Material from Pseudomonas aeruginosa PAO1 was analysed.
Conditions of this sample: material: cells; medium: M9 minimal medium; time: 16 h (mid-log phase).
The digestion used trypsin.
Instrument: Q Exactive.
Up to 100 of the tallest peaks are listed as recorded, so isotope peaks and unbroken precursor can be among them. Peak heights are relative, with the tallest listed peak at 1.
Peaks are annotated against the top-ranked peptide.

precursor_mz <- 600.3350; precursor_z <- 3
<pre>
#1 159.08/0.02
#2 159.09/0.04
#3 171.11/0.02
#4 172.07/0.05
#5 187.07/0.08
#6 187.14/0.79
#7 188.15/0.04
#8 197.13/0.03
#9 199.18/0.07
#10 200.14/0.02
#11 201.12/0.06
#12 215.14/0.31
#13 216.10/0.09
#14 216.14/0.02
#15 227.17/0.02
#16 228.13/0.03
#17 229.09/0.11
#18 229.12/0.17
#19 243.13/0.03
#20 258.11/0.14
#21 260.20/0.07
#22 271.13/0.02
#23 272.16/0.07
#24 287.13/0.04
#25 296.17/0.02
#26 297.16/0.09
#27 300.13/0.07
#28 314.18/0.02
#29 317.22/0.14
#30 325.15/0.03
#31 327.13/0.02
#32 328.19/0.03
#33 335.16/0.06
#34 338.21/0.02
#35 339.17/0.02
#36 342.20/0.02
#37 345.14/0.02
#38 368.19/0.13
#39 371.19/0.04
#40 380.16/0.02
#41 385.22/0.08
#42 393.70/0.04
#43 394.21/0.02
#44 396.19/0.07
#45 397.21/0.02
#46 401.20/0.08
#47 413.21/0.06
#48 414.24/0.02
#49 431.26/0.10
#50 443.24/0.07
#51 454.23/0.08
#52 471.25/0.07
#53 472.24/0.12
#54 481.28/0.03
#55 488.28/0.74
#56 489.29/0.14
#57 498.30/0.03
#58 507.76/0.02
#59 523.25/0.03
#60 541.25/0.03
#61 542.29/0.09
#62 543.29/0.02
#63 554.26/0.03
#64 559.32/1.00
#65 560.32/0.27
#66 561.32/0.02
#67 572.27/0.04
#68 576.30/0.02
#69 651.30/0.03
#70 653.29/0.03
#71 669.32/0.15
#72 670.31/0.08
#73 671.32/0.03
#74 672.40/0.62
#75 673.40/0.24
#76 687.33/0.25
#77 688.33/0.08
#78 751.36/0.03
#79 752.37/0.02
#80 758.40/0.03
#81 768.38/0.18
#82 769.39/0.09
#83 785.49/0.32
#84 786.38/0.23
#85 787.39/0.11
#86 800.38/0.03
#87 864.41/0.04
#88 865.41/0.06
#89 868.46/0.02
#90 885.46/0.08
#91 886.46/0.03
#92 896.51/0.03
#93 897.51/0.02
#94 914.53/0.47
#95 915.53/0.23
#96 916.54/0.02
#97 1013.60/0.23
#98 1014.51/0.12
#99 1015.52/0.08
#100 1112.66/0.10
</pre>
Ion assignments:
- 260.20: y2 +LK
- 317.22: y3 +G
- 431.26: y4 +N
- 488.28: y5 +G
- 559.32: y6 +A
- 672.40: y7 +L
- 785.49: y8 +L
- 914.53: y9 +E
- 1013.60: y10 +V
- 1112.66: y11 +V
- 215.14: b2 +TL
- 272.16: b3 +G
- 401.20: b4 +E
- 472.24: b5 +A
- 687.33: b7 +SQ
- 885.46: b9 +VV
- 1014.51: b10 +E
- 414.24: y4-17
- 471.25: y5-17
- 542.29: y6-17
- 328.19: y7-17^2
- 498.30: y10-18^2
- 197.13: b2-18
- 454.23: b5-18
- 669.32: b7-18
- 768.38: b8-18
- 187.14: a2
- 159.08: internal-AS
- 171.11: internal-LG
- 172.07: internal-GN
- 187.07: internal-GE
- 199.18: internal-LL-28
- 200.14: internal-QV-28
- 201.12: internal-VE-28
- 216.10: internal-SQ
- 227.17: internal-LL
- 228.13: internal-QV
- 229.09: internal-GNG
- 229.12: internal-VE
- 243.13: internal-EL
- 258.11: internal-GEA
- 287.13: internal-ASQ
- 300.13: internal-AGNG
- 342.20: internal-VEL
- 345.14: internal-GEAS
- 371.19: internal-LGEA
- 188.15: a2+i
- 216.14: b2+i
- 489.29: y5+i
- 560.32: y6+i
- 561.32: y6+2i
- 673.40: y7+i
- 688.33: b7+i
- 769.39: b8-18+i
- 886.46: b9+i
- 915.53: y9+i
- 916.54: y9+2i
Proposed peptide: TLGEASQVVELLAGNGLK - 99%
Formula: C78H135N21O27 | Precursor error: -0.3 ppm | Intensity explained: 81% | Bonds covered: 14 of 17 | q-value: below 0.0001 | Protein: Phosphoenolpyruvate synthase (ppsA, Q02KR1) | Protein positions: 647-664 | Species: Pseudomonas aeruginosa | Neutral mass: 1797.983 Da | Residues whose order the peaks leave open: T1-L2, S6-Q7, L17-K18